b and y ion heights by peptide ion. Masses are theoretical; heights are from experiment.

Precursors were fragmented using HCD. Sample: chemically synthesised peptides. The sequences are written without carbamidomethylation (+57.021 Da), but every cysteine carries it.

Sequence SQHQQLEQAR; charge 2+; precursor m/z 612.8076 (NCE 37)
872.458, int 100 (y7) | 744.400, int 69 (y6) | 1009.517, int 55 (y8) | 505.262, int 42 (y8++) | 616.341, int 36 (y5) |
175.119, int 28 (y1) | 503.257, int 26 (y4) | 374.215, int 22 (y3) | 353.157, int 21 (b3) | 246.156, int 6 (y2) |
216.098, int 5 (b2)

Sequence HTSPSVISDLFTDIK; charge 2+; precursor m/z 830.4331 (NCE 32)
239.114, int 100 (b2) | 1421.752, int 48 (y13) | 1334.720, int 46 (y12) | 260.197, int 40 (y2) | 147.113, int 23 (y1) |
938.483, int 22 (y8) | 736.424, int 21 (y6) | 326.146, int 20 (b3) | 1400.669, int 20 (b13) | 1051.567, int 18 (y9) |
1522.800, int 17 (y14) | 476.271, int 16 (y4) | 924.442, int 16 (b9) | 623.340, int 13 (y5) | 1037.526, int 11 (b10) |
375.224, int 10 (y3) | 609.299, int 10 (b6) | 722.383, int 10 (b7) | 667.864, int 7 (y12++) | 851.451, int 6 (y7) |
1237.667, int 6 (y11) | 361.695, int 5 (b7++) | 519.267, int 5 (b10++) | 1150.635, int 5 (y10) | 1184.595, int 4 (b11) |
1513.753, int 4 (b14) | 809.415, int 3 (b8) | 643.325, int 2 (b12++) | 711.380, int 2 (y13++) | 1285.642, int 2 (b12) |
462.725, int 1 (b9++)

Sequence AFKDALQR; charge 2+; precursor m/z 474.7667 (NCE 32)
602.326, int 100 (y5) | 730.421, int 56 (y6) | 487.299, int 43 (y4) | 365.714, int 28 (y6++) | 175.119, int 17 (y1) |
439.248, int 13 (y7++) | 416.262, int 7 (y3) | 219.113, int 5 (b2) | 462.235, int 5 (b4) | 303.178, int 4 (y2) |
877.489, int 3 (y7) | 533.272, int 1 (b5)

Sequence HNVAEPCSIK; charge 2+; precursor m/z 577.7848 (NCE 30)
1017.503, int 100 (y9) | 252.109, int 91 (b2) | 604.312, int 80 (y5) | 903.460, int 78 (y8) | 804.392, int 65 (y7) |
551.257, int 47 (b5) | 351.178, int 32 (b3) | 147.113, int 30 (y1) | 895.373, int 19 (b8) | 733.355, int 18 (y6) |
347.229, int 14 (y3) | 422.215, int 10 (b4) | 1008.457, int 10 (b9) | 260.197, int 7 (y2) | 507.260, int 5 (y4) |
324.659, int 4 (b6++) | 808.341, int 4 (b7)

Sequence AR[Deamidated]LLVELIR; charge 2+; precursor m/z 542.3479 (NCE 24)
855.566, int 100 (y7) | 742.482, int 77 (y6) | 629.398, int 74 (y5) | 229.130, int 59 (b2) | 530.330, int 43 (y4) |
342.214, int 39 (b3) | 428.287, int 22 (y7++) | 401.287, int 9 (y3) | 455.298, int 9 (b4) | 175.119, int 8 (y1) |
288.203, int 8 (y2) | 506.829, int 5 (y8++) | 554.366, int 3 (b5) | 371.745, int 2 (y6++)

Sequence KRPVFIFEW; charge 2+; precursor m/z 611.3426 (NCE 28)
1017.588, int 100 (b8) | 509.298, int 78 (b8++) | 888.545, int 73 (b7) | 205.097, int 61 (y1) | 741.477, int 59 (b6) |
628.393, int 20 (b5) | 444.776, int 18 (b7++) | 334.140, int 16 (y2) | 285.203, int 10 (b2) | 481.208, int 10 (y3) |
481.325, int 8 (b4) | 371.242, int 6 (b6++) | 937.482, int 6 (y7) | 594.292, int 2 (y4)

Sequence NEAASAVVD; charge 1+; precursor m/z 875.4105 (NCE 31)
315.130, int 100 (b3) | 244.093, int 79 (b2) | 386.167, int 57 (b4) | 544.236, int 47 (b6) | 643.305, int 33 (b7) |
473.199, int 20 (b5) | 233.113, int 12 (y2) | 742.373, int 4 (b8)

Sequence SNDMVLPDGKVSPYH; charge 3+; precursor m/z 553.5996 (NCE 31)
500.248, int 100 (y9++) | 556.790, int 49 (y10++) | 156.077, int 43 (y1) | 317.109, int 40 (b3) | 999.489, int 35 (y9) |
202.082, int 29 (b2) | 394.208, int 10 (y7++) | 416.193, int 10 (y3) | 503.225, int 10 (y4) | 606.325, int 8 (y11++) |
602.293, int 7 (y5) | 729.358, int 7 (y13++) | 671.845, int 6 (y12++) | 787.410, int 6 (y7) | 902.437, int 5 (y8) |
448.150, int 4 (b4) | 451.722, int 4 (y8++) | 1112.573, int 4 (y10) | 319.140, int 3 (y2) | 547.218, int 2 (b5)

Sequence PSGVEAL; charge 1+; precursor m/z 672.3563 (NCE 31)
341.182, int 100 (b4) | 242.114, int 90 (b3) | 470.225, int 90 (b5) | 541.262, int 64 (b6) | 185.092, int 28 (b2) |
332.182, int 11 (y3)

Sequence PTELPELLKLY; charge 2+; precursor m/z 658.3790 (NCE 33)
328.150, int 100 (b3) | 875.524, int 76 (y7) | 441.234, int 60 (b4) | 199.108, int 43 (b2) | 423.260, int 39 (y3) |
893.498, int 30 (b8) | 780.414, int 27 (b7) | 295.165, int 22 (y2) | 182.081, int 20 (y1) | 667.330, int 16 (b6) |
988.608, int 14 (y8) | 1117.650, int 14 (y9) | 1218.698, int 13 (y10) | 438.265, int 11 (y7++) | 536.344, int 10 (y4) |
567.842, int 10 (b10++) | 1021.593, int 7 (b9) | 778.471, int 6 (y6) | 649.428, int 5 (y5)

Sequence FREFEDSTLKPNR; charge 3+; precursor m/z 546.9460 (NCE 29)
386.215, int 100 (y3) | 408.240, int 53 (y7++) | 514.310, int 45 (y4) | 824.357, int 45 (b6) | 627.394, int 29 (y5) |
1012.437, int 22 (b8) | 1125.521, int 20 (b9) | 175.119, int 11 (y1) | 709.330, int 11 (b5) | 257.658, int 10 (y4++) |
465.754, int 10 (y8++) | 364.724, int 9 (y6++) | 314.200, int 8 (y5++) | 668.331, int 8 (y11++) | 911.389, int 8 (b7) |
412.682, int 7 (b6++) | 728.441, int 7 (y6) | 456.198, int 5 (b7++) | 580.288, int 3 (b4) | 289.162, int 2 (y2) |
304.177, int 2 (b2) | 355.169, int 2 (b5++) | 193.611, int 1 (y3++)